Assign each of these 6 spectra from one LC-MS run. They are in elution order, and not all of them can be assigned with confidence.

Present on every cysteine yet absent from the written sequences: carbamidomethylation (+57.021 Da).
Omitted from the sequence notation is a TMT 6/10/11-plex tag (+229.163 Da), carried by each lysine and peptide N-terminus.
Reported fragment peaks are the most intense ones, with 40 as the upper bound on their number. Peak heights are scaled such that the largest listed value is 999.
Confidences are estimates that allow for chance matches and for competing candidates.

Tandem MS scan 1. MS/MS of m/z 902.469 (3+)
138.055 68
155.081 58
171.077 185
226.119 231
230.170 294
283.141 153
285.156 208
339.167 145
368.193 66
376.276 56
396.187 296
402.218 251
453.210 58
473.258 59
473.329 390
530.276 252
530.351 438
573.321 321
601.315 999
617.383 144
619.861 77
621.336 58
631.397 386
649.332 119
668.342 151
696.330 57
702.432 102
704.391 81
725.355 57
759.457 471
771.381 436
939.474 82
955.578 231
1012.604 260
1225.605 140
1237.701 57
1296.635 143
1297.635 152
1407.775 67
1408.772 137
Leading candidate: GDAGAP(+15.99)GPAGPVGASGP(+15.99)QGP(+15.99)AGATGPK
Assignment confidence: unlikely
Next best: GDAGAP(+15.99)GPAGP(+15.99)VGASGP(+15.99)QGPAGATGPK - unlikely; GDAGAP(+15.99)GPAGP(+15.99)VGASGPQGP(+15.99)AGATGPK - unlikely
Same sequence; the site is what is uncertain.
Marked peaks (first sequence): 155.08: int(GP); 171.08: int(P(+15.99)G); 226.12: int(GPA); 230.17: tag ion; 283.14: int(GPAG); 339.17: int(AP(+15.99)GP); 376.28: y1; 396.19: int(P(+15.99)GPAG); 402.22: b2; 473.26: b3; 473.33: y2; 530.28: b4; 530.35: y3; 573.32: a5; 601.32: b5; 621.34: y11^2; 631.40: y4; 702.43: y5; 759.46: y6; 771.38: b7; 939.47: b9

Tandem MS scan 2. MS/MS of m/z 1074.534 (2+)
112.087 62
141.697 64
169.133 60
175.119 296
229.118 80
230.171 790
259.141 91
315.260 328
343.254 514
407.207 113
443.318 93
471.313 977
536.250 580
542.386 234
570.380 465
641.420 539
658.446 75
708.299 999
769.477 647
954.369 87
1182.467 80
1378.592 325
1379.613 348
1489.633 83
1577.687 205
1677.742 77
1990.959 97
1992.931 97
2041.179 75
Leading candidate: IQVAQPVVEMDGDEMTR selected as M+1
Assignment confidence: confident
Next best: none
Calculated mass: 2146.0601 Da | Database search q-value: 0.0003
Marked peaks: 112.09: immonium R-NH3; 175.12: y1; 229.12: int(VE); 230.17: tag ion; 259.14: y2-NH3; 315.26: a1; 343.25: b1; 407.21: y3; 443.32: a2; 471.31: b2; 536.25: y4; 542.39: a3; 570.38: b3; 641.42: b4; 708.30: y6; 769.48: b5; 954.37: y8; 1182.47: y10; 1378.59: y12; 1489.63: y13-NH3; 1577.69: y14

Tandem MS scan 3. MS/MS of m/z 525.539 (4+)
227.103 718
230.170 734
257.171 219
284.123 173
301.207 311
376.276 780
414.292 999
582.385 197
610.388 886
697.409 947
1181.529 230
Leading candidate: ALPADITGMPEYPHK selected as M+1
Assignment confidence: confident
Next best: none
Calculated mass: 2097.1334 Da | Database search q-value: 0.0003
Marked peaks: 227.10: int(PE); 230.17: tag ion; 257.17: y2^2; 284.12: int(PAD); 301.21: b1; 376.28: y1; 414.29: b2; 582.39: b4; 610.39: y3; 697.41: b5

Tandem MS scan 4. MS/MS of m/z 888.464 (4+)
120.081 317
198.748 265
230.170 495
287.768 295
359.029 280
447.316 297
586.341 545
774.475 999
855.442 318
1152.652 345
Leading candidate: EAGVPDGLFNVVQGGAETGSLLCHHPMVAK selected as M+2
Assignment confidence: possible
Next best: none
Marked peaks: 120.08: immonium F; 230.17: tag ion; 447.32: y2; 586.34: b4; 774.48: y5; 855.44: b7

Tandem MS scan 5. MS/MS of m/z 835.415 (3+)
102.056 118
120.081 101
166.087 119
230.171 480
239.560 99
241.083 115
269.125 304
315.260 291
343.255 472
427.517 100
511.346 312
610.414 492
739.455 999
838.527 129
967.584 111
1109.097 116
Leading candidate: LPAVEVQEEDPGNSLSMAELF
Assignment confidence: probable
Next best: none
Calculated mass: 2503.2355 Da | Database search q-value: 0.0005
Marked peaks: 102.06: immonium E; 120.08: immonium F; 166.09: y1; 230.17: tag ion; 269.13: int(PGN); 315.26: a1; 343.26: b1; 511.35: b3; 610.41: b4; 739.46: b5; 838.53: b6

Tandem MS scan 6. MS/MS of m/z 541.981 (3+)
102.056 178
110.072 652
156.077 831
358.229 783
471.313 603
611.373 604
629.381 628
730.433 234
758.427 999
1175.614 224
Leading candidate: QLASELLQELLH selected as M+1
Assignment confidence: probable
Next best: none
Calculated mass: 1621.9242 Da | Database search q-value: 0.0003
Marked peaks: 102.06: immonium E; 110.07: immonium H; 156.08: y1; 358.23: b1; 471.31: b2; 611.37: b4-H2O; 629.38: b4; 730.43: a5; 758.43: b5

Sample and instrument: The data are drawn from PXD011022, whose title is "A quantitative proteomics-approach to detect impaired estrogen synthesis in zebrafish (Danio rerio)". The material is from Danio rerio. Sample details: material: testis; time: 21 days exposure. The enzyme used for digestion was trypsin. Acquired on Q Exactive.